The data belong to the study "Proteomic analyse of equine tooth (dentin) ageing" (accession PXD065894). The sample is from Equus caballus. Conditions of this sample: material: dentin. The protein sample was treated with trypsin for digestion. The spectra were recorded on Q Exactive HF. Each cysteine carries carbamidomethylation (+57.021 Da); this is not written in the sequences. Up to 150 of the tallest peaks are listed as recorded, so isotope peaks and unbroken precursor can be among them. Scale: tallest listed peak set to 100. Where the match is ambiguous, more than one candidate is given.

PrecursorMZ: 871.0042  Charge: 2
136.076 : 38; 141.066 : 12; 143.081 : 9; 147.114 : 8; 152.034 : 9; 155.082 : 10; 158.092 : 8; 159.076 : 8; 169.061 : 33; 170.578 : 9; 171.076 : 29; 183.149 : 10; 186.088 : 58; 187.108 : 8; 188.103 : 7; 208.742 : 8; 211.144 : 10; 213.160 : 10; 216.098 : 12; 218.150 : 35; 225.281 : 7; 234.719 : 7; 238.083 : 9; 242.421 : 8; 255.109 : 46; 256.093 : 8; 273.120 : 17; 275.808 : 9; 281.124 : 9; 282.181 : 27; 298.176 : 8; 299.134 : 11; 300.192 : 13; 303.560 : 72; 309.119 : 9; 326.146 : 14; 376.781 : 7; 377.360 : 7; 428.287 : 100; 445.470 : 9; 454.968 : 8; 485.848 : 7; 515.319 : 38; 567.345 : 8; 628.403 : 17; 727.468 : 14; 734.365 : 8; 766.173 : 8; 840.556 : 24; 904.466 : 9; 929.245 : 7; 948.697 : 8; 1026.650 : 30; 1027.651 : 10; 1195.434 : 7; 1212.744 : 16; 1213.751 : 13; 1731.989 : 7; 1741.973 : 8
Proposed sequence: GQSAGGASVSVLVLSPLAK, highly likely, 90%
Modified residues: none | Elemental formula: C76H133N21O25 | Monoisotopic mass: 1739.9781 Da | Explained intensity: 63% | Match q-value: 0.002 | From protein: Carboxylic ester hydrolase (LOC100050685, A0A9L0SFT5) | Measured neutral mass: 1739.994 Da
Matched peaks:
- 147.114: y1
- 218.150: y2
- 428.287: y4
- 515.319: y5
- 628.403: y6
- 727.468: y7
- 840.556: y8
- 1026.650: y10
- 1212.744: y12
- 186.088: b2
- 273.120: b3
- 169.061: b2-17
- 255.109: b3-18
- 256.093: b3-17
- 326.146: b4-18
- 158.092: a2
- 141.066: internal SA-18
- 159.076: internal SA
- 183.149: internal PL-28
- 187.108: internal SV
- 188.103: internal QS-28
- 211.144: internal PL
- 213.160: internal VL
- 216.098: internal QS
- 282.181: internal PLA
- 298.176: internal LSP
- 300.192: internal SVL
- 1027.651: y10 iso1
- 1213.751: y12 iso1